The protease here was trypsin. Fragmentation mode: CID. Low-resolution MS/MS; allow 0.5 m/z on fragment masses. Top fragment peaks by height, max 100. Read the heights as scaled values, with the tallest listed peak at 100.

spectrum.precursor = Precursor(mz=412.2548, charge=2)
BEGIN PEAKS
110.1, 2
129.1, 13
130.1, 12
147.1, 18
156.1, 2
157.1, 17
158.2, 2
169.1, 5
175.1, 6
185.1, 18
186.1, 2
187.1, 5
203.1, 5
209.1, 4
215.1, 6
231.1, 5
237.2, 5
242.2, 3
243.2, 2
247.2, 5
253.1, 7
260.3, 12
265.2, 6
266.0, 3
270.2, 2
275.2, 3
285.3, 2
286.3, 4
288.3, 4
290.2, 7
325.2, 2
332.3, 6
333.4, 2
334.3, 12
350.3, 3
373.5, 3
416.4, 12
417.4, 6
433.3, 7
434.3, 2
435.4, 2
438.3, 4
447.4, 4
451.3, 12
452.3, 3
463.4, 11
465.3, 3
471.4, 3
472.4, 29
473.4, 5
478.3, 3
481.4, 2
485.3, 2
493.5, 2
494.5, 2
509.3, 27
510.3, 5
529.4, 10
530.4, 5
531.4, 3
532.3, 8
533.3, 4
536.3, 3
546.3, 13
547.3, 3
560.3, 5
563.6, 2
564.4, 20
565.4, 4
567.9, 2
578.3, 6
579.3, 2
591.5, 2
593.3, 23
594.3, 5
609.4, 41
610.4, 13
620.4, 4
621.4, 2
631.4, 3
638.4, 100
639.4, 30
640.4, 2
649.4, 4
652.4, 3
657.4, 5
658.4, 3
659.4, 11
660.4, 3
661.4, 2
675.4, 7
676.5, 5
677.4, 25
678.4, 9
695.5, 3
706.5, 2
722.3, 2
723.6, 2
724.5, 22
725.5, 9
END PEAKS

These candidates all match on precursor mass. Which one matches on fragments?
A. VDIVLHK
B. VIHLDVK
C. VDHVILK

(C)

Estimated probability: 99%
Fragment matches:
imm(H): 110.1
y1-H2O: 129.1
y1: 147.1
a2: 187.1
b2: 215.1
y2-H2O: 242.2
y2: 260.3
b3-H2O: 334.3
b4-H2O: 433.3
b4-H2O 13C: 434.3
b4: 451.3
b4 13C: 452.3
y4: 472.4
y4 13C: 473.4
b5-H2O: 546.3
b5-H2O 13C: 547.3
b5: 564.4
b5 13C: 565.4
y5: 609.4
y5 13C: 610.4
b6-H2O: 659.4
b6-H2O 13C: 660.4
b6: 677.4
b6 13C: 678.4
y6: 724.5
y6 13C: 725.5